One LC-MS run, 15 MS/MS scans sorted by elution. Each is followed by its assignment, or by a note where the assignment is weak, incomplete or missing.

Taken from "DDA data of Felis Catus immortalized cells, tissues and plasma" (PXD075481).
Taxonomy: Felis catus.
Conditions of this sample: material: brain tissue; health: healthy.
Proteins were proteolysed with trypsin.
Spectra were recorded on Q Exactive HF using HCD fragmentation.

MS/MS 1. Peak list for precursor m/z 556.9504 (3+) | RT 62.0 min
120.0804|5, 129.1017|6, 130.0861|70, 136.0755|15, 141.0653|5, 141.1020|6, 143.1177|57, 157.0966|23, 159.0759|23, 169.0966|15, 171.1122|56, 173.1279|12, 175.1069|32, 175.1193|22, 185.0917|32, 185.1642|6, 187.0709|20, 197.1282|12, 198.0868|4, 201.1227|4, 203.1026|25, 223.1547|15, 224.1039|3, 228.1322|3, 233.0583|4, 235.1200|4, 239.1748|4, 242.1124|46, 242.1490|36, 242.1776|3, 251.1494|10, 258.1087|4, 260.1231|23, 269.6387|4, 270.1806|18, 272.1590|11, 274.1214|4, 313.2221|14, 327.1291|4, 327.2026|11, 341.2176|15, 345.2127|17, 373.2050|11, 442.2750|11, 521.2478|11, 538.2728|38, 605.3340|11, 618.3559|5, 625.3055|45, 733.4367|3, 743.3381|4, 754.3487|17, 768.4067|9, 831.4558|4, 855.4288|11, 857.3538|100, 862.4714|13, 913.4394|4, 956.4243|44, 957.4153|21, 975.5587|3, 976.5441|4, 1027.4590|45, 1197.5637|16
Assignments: y(1) +R at 175.1193, y(4) +PHE at 538.2728, y(4)^2 at 269.6387, y(5) +S at 625.3055, y(6) +E at 754.3487, y(7) +C at 857.3538, y(8) +V at 956.4243, y(9) +A at 1027.4590, y(11) +GL at 1197.5637, b(2) +TT at 203.1026, b(3) +G at 260.1231, b(4) +L at 373.2050, y(4)-17 at 521.2478, b(2)-18 at 185.0917, b(3)-18 at 242.1124, a(2) at 175.1069, a(4) at 345.2127, int VG-28 at 129.1017, int TG-18 at 141.0653, int GL-28 at 143.1177, int VG at 157.0966, int TG at 159.0759, int GL at 171.1122, int CE at 233.0583, int PH at 235.1200, int GLA at 242.1490, int GLV at 270.1806, int TGL at 272.1590, int AVC at 274.1214, int GLVG at 327.2026, int VGLA at 341.2176
Proposed peptide: TTGLVGLAVCESPHER
Chance of being right: 99%
Calculated monoisotopic mass: 1667.8301 Da
Order taken from the database: G6-L7, P13-E15

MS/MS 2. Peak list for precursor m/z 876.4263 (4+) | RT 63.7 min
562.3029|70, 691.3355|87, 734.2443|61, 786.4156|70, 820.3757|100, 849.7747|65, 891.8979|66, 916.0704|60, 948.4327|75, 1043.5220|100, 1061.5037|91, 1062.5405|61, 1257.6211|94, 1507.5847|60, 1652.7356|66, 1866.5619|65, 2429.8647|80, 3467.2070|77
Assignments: y(5) at 562.3029, y(6) +E at 691.3355, y(7) +E at 820.3757, y(8) +Q at 948.4327, y(9) +L at 1061.5037, y(11) +PV at 1257.6211, b(8) at 786.4156, b(10) +QE at 1043.5220
Proposed peptide: RGTVEGSVQEVQEEKEAEASTPVLQEESSVNR selected as M+1
Chance of being right: 80%
Runners-up: RGTVEGSVQEVQ(deam)EEKEAEASTPVLQEESSVNR 5%
A deamidated peptide is hard to tell from a heavier isotope of the unmodified one.

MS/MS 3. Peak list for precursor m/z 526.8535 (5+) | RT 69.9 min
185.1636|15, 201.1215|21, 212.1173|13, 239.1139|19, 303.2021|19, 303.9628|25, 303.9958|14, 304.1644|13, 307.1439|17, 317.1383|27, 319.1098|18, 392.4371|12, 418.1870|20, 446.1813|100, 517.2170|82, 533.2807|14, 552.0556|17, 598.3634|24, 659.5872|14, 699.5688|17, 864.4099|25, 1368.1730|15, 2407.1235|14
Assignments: y(2) +C(cam)K at 307.1439, y(7) at 864.4099, b(2) +RC(cam) at 317.1383, b(3) +E at 446.1813, b(4) +A at 517.2170, a(3) at 418.1870, int TV at 201.1215, int HT at 239.1139
Proposed peptide: RC(cam)EAFGWHTVIVDGHSVEELC(cam)K selected as M+1
Chance of being right: 60%
Runners-up: none of these 40%

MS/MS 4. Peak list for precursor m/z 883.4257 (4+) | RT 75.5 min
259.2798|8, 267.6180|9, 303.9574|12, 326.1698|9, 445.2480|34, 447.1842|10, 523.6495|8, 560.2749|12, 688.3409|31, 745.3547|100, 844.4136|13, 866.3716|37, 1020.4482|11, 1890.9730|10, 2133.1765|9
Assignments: y(4) at 445.2480, y(5) +D at 560.2749, y(7) +GA at 688.3409, y(8) +G at 745.3547, y(9) +V at 844.4136, b(7) at 866.3716, b(9) +PG at 1020.4482, int PEV at 326.1698, int PGYE at 447.1842
Proposed peptide: KC(cam)FSIDDPGYEPEVVAVHPSGETVAVGGADGNVR selected as M+2
Chance of being right: 60%
Runners-up: none of these 40%

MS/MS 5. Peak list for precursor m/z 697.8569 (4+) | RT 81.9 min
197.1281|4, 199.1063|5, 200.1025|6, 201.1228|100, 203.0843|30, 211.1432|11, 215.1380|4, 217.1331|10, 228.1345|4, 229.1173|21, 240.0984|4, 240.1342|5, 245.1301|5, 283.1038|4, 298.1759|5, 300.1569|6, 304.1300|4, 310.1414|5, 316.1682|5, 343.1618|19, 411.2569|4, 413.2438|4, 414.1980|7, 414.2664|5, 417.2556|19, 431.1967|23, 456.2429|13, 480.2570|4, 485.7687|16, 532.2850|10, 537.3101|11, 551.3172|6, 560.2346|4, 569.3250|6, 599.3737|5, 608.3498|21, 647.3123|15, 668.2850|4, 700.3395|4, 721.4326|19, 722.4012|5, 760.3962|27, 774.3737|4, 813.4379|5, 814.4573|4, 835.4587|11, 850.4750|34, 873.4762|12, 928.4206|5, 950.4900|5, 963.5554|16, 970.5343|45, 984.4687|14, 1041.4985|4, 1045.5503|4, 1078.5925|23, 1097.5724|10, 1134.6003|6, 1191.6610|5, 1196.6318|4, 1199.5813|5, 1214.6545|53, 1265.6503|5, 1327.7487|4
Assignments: y(3) +KNR at 417.2556, y(4) +D at 532.2850, y(5) +D at 647.3123, y(6) +I at 760.3962, y(7) +I at 873.4762, y(8) +P at 970.5343, y(8)^2 at 485.7687, y(10) +PF at 1214.6545, y(11) +L at 1327.7487, b(2) +DI at 229.1173, b(3) +N at 343.1618, b(4) +A at 414.1980, y(10)-18 at 1196.6318, y(19)-17^2 at 1097.5724, b(5)-17 at 560.2346, a(2) at 201.1228, int PT at 199.1063, int LP at 211.1432, int PF-28 at 217.1331, int IN at 228.1345, int PF at 245.1301, int PTEK at 456.2429
Proposed peptide: DINAYNGQEPTEKLPFPIIDDKNR selected as M+1
Chance of being right: 65%
Runners-up: DINAYN(deam)GQEPTEKLPFPIIDDKNR 20%
A deamidated peptide is hard to tell from a heavier isotope of the unmodified one.

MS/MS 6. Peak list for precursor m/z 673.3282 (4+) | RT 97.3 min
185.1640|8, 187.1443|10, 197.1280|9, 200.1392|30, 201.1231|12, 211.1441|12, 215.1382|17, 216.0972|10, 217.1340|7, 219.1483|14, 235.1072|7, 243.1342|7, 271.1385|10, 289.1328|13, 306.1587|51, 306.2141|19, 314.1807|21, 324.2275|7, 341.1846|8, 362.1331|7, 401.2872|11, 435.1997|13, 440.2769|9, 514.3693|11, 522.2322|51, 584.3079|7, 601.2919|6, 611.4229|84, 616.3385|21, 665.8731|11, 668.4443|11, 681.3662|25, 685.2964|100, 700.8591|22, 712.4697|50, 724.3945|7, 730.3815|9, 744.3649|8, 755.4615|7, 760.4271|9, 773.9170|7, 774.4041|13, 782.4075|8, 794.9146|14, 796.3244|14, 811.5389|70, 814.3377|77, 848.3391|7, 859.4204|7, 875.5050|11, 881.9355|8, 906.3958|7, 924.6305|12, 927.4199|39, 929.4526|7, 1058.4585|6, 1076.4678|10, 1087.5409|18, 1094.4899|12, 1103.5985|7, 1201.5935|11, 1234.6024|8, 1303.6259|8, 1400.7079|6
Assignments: y(2) +MR at 306.1587, y(3) +E at 435.1997, y(4) +S at 522.2322, y(5) +Y at 685.2964, y(6) +E at 814.3377, y(7) +L at 927.4199, b(2) +AK at 200.1392, b(3) +N at 314.1807, b(12) at 1400.7079, b(12)^2 at 700.8591, b(15)^2 +FSQ at 881.9355, y(2)-17 at 289.1328, y(6)-18 at 796.3244, b(5)-17^2 at 271.1385, int LT-28 at 187.1443, int LT-18 at 197.1280, int LT at 215.1382, int SQ at 216.0972, int FS at 235.1072, int LE at 243.1342, int PFIDRD at 744.3649
Proposed peptide: AKNPFIDRDLTEFSQLEYSEMR selected as M+1
Chance of being right: 90%
Calculated monoisotopic mass: 2688.2854 Da
Order taken from the database: A1-K2, P4-E12, F13-Q15, M21-R22

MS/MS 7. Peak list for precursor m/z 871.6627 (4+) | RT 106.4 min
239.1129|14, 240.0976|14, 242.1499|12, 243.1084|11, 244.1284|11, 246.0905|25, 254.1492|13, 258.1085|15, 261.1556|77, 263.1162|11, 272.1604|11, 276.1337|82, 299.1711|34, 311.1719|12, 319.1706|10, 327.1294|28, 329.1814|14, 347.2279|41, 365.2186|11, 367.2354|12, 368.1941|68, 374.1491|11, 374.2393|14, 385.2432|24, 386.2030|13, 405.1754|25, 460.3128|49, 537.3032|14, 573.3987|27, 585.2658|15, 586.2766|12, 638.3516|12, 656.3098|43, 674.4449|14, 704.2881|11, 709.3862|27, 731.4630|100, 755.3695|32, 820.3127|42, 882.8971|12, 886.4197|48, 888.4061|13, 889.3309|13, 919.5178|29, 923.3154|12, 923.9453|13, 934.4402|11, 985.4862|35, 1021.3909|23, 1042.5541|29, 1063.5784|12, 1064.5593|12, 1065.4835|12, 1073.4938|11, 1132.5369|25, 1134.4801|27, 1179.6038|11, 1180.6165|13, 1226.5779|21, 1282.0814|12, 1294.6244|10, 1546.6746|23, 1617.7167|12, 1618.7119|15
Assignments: y(2) +NK at 261.1556, y(3) +I at 374.2393, y(4) +Y at 537.3032, y(5) +T at 638.3516, y(6) +A at 709.3862, y(9) +GYL at 1042.5541, y(10) +H at 1179.6038, y(15)^2 at 923.9453, b(3) +GLQ at 299.1711, b(4) +S at 386.2030, y(2)-17 at 244.1284, b(4)-18 at 368.1941, int LQS-18 at 311.1719, int LQS at 329.1814, int FQE at 405.1754, y(10) iso1 at 1180.6165
Proposed peptide: GLQSIFQEQGMTESVHTWQDHGYLATYINK selected as M+2
Chance of being right: 45%
Runners-up: GLQSIFQEQGMTESVHTWQ(deam)DHGYLATYINK selected as M+1 20%; GLQSIFQ(deam)EQGMTESVHTWQDHGYLATYINK selected as M+1 15%; GLQSIFQEQ(deam)GMTESVHTWQDHGYLATYINK selected as M+1 10%
A deamidated peptide is hard to tell from a heavier isotope of the unmodified one.

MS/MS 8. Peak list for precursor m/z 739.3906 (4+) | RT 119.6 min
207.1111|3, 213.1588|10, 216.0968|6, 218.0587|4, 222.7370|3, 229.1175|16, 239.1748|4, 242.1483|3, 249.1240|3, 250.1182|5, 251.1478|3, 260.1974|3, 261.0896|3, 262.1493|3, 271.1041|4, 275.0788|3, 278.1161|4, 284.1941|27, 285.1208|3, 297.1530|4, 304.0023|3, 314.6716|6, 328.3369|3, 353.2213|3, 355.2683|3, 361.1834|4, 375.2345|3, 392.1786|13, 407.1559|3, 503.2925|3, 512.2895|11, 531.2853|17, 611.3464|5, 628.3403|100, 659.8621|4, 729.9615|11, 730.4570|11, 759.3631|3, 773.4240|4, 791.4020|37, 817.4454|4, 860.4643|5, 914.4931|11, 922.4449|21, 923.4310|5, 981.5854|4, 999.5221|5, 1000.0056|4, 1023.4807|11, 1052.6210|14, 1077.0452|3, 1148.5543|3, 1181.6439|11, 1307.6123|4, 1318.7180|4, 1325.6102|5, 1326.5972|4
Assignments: y(2) +SR at 262.1493, y(3) +L at 375.2345, y(4) +H at 512.2895, y(6)^3 +LV at 242.1483, y(9) +SAV at 981.5854, y(10) +A at 1052.6210, y(11) +E at 1181.6439, y(12) +H at 1318.7180, y(12)^2 at 659.8621, y(20)^2 at 1077.0452, b(3) +VAL at 284.1941, y(21)-17^2 at 1148.5543
Proposed peptide: VALVLSGC(cam)GVYDGTELHEASAVLVHLSR selected as M+2
Chance of being right: 90%
Calculated monoisotopic mass: 2951.5175 Da
Order taken from the database: V1-L3, V4-C8, G9-L16, S20-V22, L23-V24, S27-R28

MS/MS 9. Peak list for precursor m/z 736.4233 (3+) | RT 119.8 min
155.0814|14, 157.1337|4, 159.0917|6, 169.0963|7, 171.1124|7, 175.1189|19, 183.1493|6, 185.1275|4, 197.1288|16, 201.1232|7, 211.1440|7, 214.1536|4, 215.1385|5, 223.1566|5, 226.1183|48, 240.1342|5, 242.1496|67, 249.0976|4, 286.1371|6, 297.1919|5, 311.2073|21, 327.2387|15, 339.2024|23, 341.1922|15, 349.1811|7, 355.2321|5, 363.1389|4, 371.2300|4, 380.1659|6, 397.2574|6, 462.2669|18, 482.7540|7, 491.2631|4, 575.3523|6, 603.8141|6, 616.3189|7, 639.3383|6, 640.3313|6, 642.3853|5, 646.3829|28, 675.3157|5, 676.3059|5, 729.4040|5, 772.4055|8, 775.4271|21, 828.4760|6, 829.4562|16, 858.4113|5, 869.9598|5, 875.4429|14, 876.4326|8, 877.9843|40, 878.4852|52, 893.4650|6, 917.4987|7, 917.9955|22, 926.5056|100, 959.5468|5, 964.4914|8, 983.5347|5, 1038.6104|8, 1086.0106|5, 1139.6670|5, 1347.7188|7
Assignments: y(1) +R at 175.1189, y(3) +SS at 349.1811, y(4) +L at 462.2669, y(5) +L at 575.3523, y(6) +A at 646.3829, y(7) +E at 775.4271, y(9) +AI at 959.5468, y(13) at 1347.7188, y(16)^2 +GPR at 829.4562, y(17)^2 +P at 877.9843, y(18)^2 +P at 926.5056, b(3) +AGL at 242.1496, b(4) +L at 355.2321, y(18)-18^2 at 917.4987, y(18)-17^2 at 917.9955, b(16)-17^2 at 772.4055, a(3) at 214.1536, a(4) at 327.2387, int PG at 155.0814, int AI-28 at 157.1337, int GL at 171.1124, int LP-28 at 183.1493, int AI at 185.1275, int LS at 201.1232, int LP at 211.1440, y(17)^2 iso1 at 878.4852
Proposed peptide: AGLLPPGPRPGYAAIEALLSSR selected as M+1
Chance of being right: 99%
Calculated monoisotopic mass: 2205.2270 Da
Order taken from the database: A1-L3, G7-R9, P10-A13, A14-I15

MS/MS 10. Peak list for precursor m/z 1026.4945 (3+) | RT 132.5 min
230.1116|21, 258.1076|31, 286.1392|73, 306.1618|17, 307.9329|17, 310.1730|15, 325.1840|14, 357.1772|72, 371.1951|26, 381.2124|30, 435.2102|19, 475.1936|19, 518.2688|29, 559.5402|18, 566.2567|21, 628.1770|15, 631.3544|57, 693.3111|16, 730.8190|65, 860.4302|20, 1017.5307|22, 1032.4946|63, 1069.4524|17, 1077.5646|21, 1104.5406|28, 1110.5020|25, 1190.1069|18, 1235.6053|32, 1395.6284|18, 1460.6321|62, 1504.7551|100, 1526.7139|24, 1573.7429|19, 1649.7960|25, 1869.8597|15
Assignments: y(2) +YK at 310.1730, y(3) +A at 381.2124, y(4) +H at 518.2688, y(5) +L at 631.3544, y(9) at 1017.5307, y(11) +MS at 1235.6053, y(14) +PTA at 1504.7551, y(17) +D(na)DL at 1869.8597, b(3) +VAD at 286.1392, b(4) +A at 357.1772, b(11) at 1077.5646, b(14) +MD(na)D at 1460.6321, b(14)^2 at 730.8190, b(15) +L at 1573.7429, int TQ at 230.1116, int ADA at 258.1076
Proposed peptide: VADALTQAVAHMDDLPTAMSALSDLHAYK plus a sodium ion in place of a proton (+21.982 Da), site not determined
Chance of being right: 40%
Runners-up: none of these 60%

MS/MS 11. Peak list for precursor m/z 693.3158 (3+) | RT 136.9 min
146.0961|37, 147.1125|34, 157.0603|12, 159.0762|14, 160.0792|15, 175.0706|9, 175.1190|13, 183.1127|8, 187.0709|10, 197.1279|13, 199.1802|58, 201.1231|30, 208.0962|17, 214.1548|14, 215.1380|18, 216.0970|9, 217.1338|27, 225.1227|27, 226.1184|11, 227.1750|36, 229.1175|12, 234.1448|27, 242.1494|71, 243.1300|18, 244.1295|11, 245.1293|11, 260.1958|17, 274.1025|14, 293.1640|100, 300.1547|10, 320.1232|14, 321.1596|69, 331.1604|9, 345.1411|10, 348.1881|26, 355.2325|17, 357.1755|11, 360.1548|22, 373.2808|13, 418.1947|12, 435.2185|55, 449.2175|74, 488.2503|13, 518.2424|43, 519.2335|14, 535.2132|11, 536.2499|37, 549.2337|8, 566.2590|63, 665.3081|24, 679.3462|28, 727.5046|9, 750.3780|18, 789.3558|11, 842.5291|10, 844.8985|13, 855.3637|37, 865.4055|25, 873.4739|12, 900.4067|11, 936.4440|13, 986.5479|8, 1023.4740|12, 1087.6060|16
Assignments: y(1) +K at 147.1125, y(2) +S at 234.1448, y(3) +N at 348.1881, y(4) +S at 435.2185, y(5) +M at 566.2590, y(6) +I at 679.3462, y(7) +A at 750.3780, y(8) +D at 865.4055, y(9) +A at 936.4440, y(10) +S at 1023.4740, b(2) +(+26)-FF at 321.1596, b(3) +Q at 449.2175, b(4) +S at 536.2499, b(7) +FGD at 855.3637, y(3)-17 at 331.1604, y(4)-17 at 418.1947, y(5)-17 at 549.2337, b(4)-18 at 518.2424, b(5)-18 at 665.3081, a(1) at 146.0961, a(2) at 293.1640, int SS-18 at 157.0603, int SA at 159.0762, int SS at 175.0706, int LS-18 at 183.1127, int AD at 187.0709, int LS at 201.1231, int QS at 216.0970, int DL at 229.1175, int IM at 245.1293, int SAD at 274.1025, int DAI at 300.1547, int FGD at 320.1232, int SADA at 345.1411
Proposed peptide: (+26)-FFQSFGDLSSADAIMSNSK
Chance of being right: 90%
Calculated monoisotopic mass: 2076.9463 Da
Order taken from the database: F1-F2, F5-D7, L8-S9

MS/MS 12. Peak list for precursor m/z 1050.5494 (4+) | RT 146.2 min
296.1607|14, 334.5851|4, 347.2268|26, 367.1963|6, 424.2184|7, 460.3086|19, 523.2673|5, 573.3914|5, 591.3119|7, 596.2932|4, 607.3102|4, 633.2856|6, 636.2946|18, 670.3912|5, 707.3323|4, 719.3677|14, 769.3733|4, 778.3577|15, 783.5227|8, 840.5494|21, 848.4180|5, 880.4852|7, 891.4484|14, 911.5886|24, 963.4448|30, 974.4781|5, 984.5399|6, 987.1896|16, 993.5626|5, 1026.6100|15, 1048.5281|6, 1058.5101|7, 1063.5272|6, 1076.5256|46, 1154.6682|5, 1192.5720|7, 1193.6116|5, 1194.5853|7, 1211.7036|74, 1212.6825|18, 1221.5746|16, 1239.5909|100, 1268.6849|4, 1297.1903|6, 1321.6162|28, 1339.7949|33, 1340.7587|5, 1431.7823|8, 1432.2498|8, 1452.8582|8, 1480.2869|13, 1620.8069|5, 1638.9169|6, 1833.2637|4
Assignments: y(3) +SLK at 347.2268, y(4) +I at 460.3086, y(5) +L at 573.3914, y(7) +PL at 783.5227, y(8) +G at 840.5494, y(9) +A at 911.5886, y(10) +D at 1026.6100, y(11) +Q at 1154.6682, y(12) +G at 1211.7036, y(13) +K at 1339.7949, y(13)^2 at 670.3912, y(14) +L at 1452.8582, y(18)^2 at 984.5399, y(24)^2 at 1268.6849, y(25)^2 +G at 1297.1903, y(28)^2 +PTA at 1431.7823, y(29)^2 +P at 1480.2869, y(29)^3 at 987.1896, b(5) at 591.3119, b(5)^2 at 296.1607, b(6) +Q at 719.3677, b(7) +E at 848.4180, b(8) +D at 963.4448, b(9) +L at 1076.5256, b(10) +Y at 1239.5909, b(9)-18 at 1058.5101, b(10)-18 at 1221.5746, a(9) at 1048.5281, int PPTA at 367.1963, int PPTAG at 424.2184
Proposed peptide: KSDLFQEDLYPPTAGPDAALTAEEWLKGQDAGPLLISLK selected as M+1
Chance of being right: 99%
Calculated monoisotopic mass: 4197.1522 Da
Order taken from the database: K1-F5, P12-A14, P16-T21, A22-W25, P33-L34, S37-K39

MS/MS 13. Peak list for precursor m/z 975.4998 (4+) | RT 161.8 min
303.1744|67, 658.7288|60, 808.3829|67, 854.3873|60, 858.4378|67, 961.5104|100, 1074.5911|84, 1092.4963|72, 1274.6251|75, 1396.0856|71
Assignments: y(2) +QR at 303.1744, y(10) at 1092.4963, y(23)^2 at 1274.6251, b(10) at 1074.5911
Proposed peptide: QVEHPLLSGLLYPGLQALDEEYLKVDAQFGGVDQR selected as M+1
Chance of being right: 55%
Runners-up: none of these 45%

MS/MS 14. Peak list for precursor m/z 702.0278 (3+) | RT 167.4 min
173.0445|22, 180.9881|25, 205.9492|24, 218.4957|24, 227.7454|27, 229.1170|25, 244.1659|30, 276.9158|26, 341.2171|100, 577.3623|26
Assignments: y(2) +PK at 244.1659, y(3) +P at 341.2171
Proposed peptide: WRDRTANSIFLTWDPPK selected as M+1
Chance of being right: 45%
Runners-up: WRDRTAN(deam)SIFLTWDPPK 15%; none of these 40%
A deamidated peptide is hard to tell from a heavier isotope of the unmodified one.

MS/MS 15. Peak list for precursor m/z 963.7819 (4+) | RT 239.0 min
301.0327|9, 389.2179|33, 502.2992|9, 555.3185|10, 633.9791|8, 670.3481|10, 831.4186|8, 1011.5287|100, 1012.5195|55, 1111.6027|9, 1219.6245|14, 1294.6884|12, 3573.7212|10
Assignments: y(5) at 555.3185, y(6) +D at 670.3481, y(9) +PML at 1011.5287, y(12) +ALV at 1294.6884, b(3) +LQF at 389.2179, b(4) +I at 502.2992, b(10) at 1219.6245
Proposed peptide: LQFILAEEQFILSQIALLEQVEALVPMLDSAHIK selected as M+2
Chance of being right: 50%
Runners-up: none of these 50%